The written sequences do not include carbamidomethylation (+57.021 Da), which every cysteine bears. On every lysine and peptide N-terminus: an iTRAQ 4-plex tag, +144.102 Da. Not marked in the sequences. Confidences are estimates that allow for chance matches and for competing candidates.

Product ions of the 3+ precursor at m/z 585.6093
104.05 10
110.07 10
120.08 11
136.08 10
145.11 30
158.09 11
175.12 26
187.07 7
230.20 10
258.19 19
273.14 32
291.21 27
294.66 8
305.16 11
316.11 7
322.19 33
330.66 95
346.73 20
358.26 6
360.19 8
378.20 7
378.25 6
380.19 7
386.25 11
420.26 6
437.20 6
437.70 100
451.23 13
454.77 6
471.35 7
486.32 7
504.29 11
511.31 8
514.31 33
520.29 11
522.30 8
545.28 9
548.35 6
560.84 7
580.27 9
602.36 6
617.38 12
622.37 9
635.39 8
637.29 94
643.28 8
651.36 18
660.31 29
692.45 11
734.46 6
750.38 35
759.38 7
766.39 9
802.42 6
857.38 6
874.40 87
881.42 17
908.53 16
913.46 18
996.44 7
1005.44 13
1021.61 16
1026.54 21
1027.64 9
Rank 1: REDDVDMLGEEFR - 99%
Mods: only the fixed ones | Formula: C70[13C]3H115N20[15N]O27S | Monoisotopic mass: 1753.8063 Da | Precursor mass error: -0.1 ppm | Explained intensity: 63% | Backbone bonds with an ion: 10 of 12 | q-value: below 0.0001 | Protein: Meiosis-specific nuclear structural protein 1 (Mns1, Q61884) | Protein positions: 470-482 | Protein's organism: Mus musculus | Order not shown by the fragments: R1-D3
Ion assignments: 104.05 is imm(M); 120.08 is imm(F); 145.11 is tag ion; 158.09 is y1-NH3; 175.12 is y1; 187.07 is internal GE; 273.14 is b3²⁺; 305.16 is y2-NH3; 316.11 is internal GEE; 322.19 is y2; 330.66 is b4²⁺; 380.19 is b5²⁺; 437.70 is b6²⁺; 451.23 is y3; 545.28 is b3; 580.27 is y4; 637.29 is y5; 643.28 is b4-NH3; 660.31 is b4; 750.38 is y6; 759.38 is b5; 857.38 is b6-NH3; 874.40 is b6; 881.42 is y7; 996.44 is y8; 1005.44 is b7

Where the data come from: Source species: Mus musculus. Experimental condition: material: sperm; itraq mix: Cmtm4 knockout and wild type. Digestion protease: trypsin. The data come from Q Exactive.